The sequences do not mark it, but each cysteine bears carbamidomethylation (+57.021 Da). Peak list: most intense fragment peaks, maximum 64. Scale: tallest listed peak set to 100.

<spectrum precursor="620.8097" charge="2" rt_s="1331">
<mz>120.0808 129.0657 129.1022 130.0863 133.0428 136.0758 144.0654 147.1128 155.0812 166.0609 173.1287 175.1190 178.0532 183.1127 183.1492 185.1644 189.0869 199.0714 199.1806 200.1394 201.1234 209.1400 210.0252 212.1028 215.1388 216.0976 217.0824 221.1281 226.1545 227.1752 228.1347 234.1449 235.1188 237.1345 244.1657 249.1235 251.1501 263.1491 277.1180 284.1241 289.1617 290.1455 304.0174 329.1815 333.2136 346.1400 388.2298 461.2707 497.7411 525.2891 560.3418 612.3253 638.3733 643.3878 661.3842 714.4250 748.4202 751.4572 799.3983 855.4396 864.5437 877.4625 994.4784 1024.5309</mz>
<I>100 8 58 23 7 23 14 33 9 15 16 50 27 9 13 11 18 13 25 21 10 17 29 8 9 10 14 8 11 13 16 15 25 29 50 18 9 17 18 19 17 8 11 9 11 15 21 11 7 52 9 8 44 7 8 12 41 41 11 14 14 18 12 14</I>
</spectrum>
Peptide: DTFESTVQVSK - 99%
PTMs: none
Formula: C53H85N13O21
Error: +5.3 ppm
Explained intensity: 33%
Protein's organism: Homo sapiens
Residues the ladder does not order: D1-T2
Fragment assignments:
  120.0808 immonium F
  129.1022 y1-H2O+
  130.0863 y1-NH3+
  147.1128 y1+
  189.0869 a2+
  199.0714 b2-H2O+
  217.0824 b2+
  234.1449 y2+
  329.1815 int. TVQ
  333.2136 y3+
  346.1400 b3-H2O+
  461.2707 y4+
  560.3418 y5+
  661.3842 y6+
  748.4202 y7+
  877.4625 y8+
  1024.5309 y9+

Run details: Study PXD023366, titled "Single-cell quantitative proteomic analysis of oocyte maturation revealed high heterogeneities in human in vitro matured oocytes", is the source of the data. Source organism: Homo sapiens. Recorded for this sample: material: oocyte (single cell); time: metaphase II; treatment: in vitro maturation. Protease used: trypsin. Tandem mass spectra were obtained on Q Exactive HF by means of HCD fragmentation.